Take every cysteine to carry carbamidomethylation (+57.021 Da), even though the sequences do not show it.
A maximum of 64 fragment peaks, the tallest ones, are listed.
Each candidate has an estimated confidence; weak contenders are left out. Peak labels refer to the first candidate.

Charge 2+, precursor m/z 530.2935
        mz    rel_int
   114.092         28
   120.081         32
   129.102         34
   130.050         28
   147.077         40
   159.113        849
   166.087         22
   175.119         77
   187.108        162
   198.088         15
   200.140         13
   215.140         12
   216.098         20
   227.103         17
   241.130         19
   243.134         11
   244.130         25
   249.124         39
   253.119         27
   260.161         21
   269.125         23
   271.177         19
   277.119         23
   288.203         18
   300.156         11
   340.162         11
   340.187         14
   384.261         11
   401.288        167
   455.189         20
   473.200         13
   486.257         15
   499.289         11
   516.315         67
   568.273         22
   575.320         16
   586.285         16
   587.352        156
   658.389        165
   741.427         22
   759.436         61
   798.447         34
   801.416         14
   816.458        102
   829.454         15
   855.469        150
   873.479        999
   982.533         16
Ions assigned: [(159.113, "a2"), (175.119, "y1"), (187.108, "b2"), (198.088, "internal-GGT-H2O"), (216.098, "internal-GGT"), (244.130, "b3"), (271.177, "y2-NH3"), (288.203, "y2"), (300.156, "internal-ADL"), (384.261, "y3-NH3"), (401.288, "y3"), (499.289, "y4-NH3"), (516.315, "y4"), (587.352, "y5"), (658.389, "y6"), (741.427, "y7-H2O"), (759.436, "y7"), (798.447, "y8-H2O"), (816.458, "y8"), (855.469, "y9-H2O"), (873.479, "y9")]
First choice: SVGGTAADLIR
Match confidence: 99%
Not ruled out: -
Modified residues: none
Elemental formula: C44H78N14O16
Calculated monoisotopic mass: 1058.5720 Da
Error: +0.4 ppm
Share of listed intensity explained: 85%
Protein match: WD_REPEATS_REGION domain-containing protein (pwp-1, Q9NAQ2)
Taxon: Caenorhabditis elegans
Termini: one end was not made by the enzyme
Stretches of unproven order: S1-V2

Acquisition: Species: Caenorhabditis elegans. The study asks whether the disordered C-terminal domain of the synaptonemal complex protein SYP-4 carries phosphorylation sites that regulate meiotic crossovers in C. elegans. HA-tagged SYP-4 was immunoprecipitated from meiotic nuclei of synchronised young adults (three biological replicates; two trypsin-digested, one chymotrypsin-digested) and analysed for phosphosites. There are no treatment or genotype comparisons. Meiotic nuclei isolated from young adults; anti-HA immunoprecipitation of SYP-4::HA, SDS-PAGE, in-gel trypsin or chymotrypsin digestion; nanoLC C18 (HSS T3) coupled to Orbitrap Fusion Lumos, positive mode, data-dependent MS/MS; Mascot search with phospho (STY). Protease: chymotrypsin.